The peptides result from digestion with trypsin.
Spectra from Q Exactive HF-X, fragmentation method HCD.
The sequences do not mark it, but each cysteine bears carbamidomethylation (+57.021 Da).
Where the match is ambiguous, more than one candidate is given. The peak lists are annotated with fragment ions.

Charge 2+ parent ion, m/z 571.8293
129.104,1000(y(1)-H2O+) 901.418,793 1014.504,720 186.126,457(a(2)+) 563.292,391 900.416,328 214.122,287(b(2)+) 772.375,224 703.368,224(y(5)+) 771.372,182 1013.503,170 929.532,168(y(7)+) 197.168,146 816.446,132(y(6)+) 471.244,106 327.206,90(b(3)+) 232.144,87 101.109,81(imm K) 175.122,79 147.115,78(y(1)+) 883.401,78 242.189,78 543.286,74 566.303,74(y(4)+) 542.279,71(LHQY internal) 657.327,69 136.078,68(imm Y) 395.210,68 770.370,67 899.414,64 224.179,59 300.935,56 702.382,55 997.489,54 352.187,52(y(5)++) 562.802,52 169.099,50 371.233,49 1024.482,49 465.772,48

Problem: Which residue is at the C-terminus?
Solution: That is lysine (K).

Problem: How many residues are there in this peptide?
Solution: 9 amino acid residues.

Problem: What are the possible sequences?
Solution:
#1 NVILHQYQK - 0.99

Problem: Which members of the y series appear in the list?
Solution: y1, y4, y5, y6 and y7.

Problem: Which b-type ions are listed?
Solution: b2 and b3.

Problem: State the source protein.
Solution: Large ribosomal subunit protein bL25 (ctc, A0A1D2L6R4, Brochothrix thermosphacta), residues 71 to 79.

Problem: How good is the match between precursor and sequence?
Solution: The error is +17.2 ppm, given a calculated m/z of 571.8195.